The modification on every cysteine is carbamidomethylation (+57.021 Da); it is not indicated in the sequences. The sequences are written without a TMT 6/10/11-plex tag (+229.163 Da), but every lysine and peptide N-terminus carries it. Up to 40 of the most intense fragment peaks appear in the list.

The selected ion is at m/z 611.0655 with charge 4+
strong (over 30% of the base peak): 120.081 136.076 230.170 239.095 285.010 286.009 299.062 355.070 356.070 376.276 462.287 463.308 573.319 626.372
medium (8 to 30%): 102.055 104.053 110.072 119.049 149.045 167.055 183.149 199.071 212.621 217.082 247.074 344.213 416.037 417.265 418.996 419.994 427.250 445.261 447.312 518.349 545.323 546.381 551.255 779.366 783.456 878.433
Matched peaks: Y immonium (136.076), b3 (573.319), F immonium (120.081), intact tag (230.170), y1 (376.276), y2 (463.308), y3 (626.372), b2 (445.261), b1 (344.213), b5 (783.456), a3 (545.323), int(TN[Deamidated]) (217.082), a2 (417.265), int(TN[Deamidated]-H2O) (199.071), M immonium (104.053), b2-H2O (427.250)
Best match: NTQPIM[Oxidation]NTN[Deamidated]GSYFVYSK with an M+2 precursor
Estimated confidence: tentative
Also possible: NTQPIM[Oxidation]N[Deamidated]TNGSYFVYSK with an M+2 precursor - speculative

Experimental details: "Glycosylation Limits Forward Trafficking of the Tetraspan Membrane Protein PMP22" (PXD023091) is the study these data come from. The sample was taken from Homo sapiens. Sample conditions: strain: HEK293; material: cell lysate; treatment: anti-myc co-immunoprecipitation (PMP22 bait); extract: anti-myc immunoprecipitate; method: TMT 6-plex, MudPIT LC-MS/MS. Digestion protease: trypsin. The fragments were produced by HCD.